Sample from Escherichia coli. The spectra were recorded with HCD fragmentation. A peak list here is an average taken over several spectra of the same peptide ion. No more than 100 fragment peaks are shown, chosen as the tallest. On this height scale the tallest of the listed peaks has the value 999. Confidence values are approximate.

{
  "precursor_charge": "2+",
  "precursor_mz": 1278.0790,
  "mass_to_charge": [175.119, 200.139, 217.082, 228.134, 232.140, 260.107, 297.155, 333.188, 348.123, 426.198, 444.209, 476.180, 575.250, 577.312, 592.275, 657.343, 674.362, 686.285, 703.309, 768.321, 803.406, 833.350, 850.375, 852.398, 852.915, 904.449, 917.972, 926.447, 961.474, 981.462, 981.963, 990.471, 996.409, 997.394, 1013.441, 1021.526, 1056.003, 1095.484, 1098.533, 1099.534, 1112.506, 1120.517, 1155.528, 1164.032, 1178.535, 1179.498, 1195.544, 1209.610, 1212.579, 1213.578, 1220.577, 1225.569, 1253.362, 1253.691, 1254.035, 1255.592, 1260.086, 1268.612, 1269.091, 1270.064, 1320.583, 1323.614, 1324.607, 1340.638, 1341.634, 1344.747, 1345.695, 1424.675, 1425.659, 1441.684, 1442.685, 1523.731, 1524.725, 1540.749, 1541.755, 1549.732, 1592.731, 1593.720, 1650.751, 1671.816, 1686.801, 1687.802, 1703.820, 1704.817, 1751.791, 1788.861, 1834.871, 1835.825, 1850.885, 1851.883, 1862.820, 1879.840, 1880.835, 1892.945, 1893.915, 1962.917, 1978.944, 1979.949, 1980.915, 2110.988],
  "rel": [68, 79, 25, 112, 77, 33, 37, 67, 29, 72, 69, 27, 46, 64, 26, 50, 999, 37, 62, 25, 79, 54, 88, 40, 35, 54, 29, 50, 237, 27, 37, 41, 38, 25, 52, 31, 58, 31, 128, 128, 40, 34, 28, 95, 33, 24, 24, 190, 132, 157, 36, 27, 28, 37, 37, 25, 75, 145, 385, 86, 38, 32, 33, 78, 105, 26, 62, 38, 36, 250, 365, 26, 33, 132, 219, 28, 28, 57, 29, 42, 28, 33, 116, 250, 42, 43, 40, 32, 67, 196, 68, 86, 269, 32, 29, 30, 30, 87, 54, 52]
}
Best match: N(deam)LSEMQFYVTQN(deam)HGTEPPFTGR (confident, 98%)
Calculated monoisotopic mass: 2554.1435 Da
Bonds covered: 20 of 21
Fragment annotation:
* 175.119 = y1
* 217.082 = SE internal
* 232.140 = y2
* 260.107 = MQ internal
* 333.188 = y3
* 348.123 = SEM internal
* 444.209 = VTQN(deam) internal
* 476.180 = SEMQ internal
* 577.312 = y5
* 657.343 = y6-NH3
* 674.362 = y6
* 686.285 = b6-H2O
* 803.406 = y7
* 833.350 = b7-H2O
* 852.915 = y15 2+
* 904.449 = y8
* 926.447 = y16 2+
* 961.474 = y9
* 981.462 = y17-H2O 2+
* 981.963 = y17-NH3 2+
* 990.471 = y17 2+
* 996.409 = b8-H2O
* 997.394 = b8-NH3
* 1056.003 = y18 2+
* 1095.484 = b9-H2O
* 1098.533 = y10
* 1099.534 = y10 13C
* 1120.517 = y19 2+
* 1155.528 = y20-NH3 2+
* 1164.032 = y20 2+
* 1195.544 = y11-H2O
* 1213.578 = y11
* 1220.577 = y21 2+
* 1269.091 = prec-H2O 2+
* 1323.614 = y12-H2O
* 1324.607 = b11-H2O
* 1341.634 = y12
* 1424.675 = y13-H2O
* 1425.659 = y13-NH3
* 1442.685 = y13
* 1523.731 = y14-H2O
* 1524.725 = y14-NH3
* 1541.755 = y14
* 1686.801 = y15-H2O
* 1687.802 = y15-NH3
* 1704.817 = y15
* 1834.871 = y16-NH3
* 1851.883 = y16
* 1962.917 = y17-NH3
* 1979.949 = y17
* 2110.988 = y18